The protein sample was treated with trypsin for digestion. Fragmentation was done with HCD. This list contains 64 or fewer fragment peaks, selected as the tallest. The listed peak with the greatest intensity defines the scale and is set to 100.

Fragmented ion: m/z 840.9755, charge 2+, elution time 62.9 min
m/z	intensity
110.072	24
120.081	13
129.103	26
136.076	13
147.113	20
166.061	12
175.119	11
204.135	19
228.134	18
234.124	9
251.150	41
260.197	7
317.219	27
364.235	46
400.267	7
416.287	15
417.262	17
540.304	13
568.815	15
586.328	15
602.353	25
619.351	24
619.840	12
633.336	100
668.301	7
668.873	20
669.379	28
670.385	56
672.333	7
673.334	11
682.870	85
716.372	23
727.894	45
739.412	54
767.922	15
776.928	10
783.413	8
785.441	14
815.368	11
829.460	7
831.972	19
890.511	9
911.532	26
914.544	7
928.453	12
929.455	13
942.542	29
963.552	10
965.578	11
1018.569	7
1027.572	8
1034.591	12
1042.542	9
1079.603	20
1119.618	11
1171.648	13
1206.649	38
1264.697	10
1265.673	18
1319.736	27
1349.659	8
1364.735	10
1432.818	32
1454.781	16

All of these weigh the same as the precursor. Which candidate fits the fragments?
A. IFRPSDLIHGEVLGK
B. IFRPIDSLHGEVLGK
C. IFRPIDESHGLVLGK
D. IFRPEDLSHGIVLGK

A (IFRPSDLIHGEVLGK).

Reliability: confident
Fragment annotation:
  110.072 immonium H
  120.081 immonium F
  129.103 y(1)-H2O
  147.113 y(1)
  204.135 y(2)
  251.150 internal IH
  317.219 y(3)
  364.235 internal LIH
  416.287 y(4)
  417.262 b(3)
  540.304 b(9)^2+
  568.815 b(10)^2+
  602.353 y(6)
  633.336 b(11)^2+
  682.870 b(12)^2+
  716.372 b(6)
  739.412 y(7)
  767.922 b(14)^2+
  829.460 b(7)
  831.972 precursor-H2O^2+
  914.544 a(8)
  942.542 b(8)
  965.578 y(9)
  1079.603 b(9)
  1264.697 y(12)
  1265.673 b(11)
  1364.735 b(12)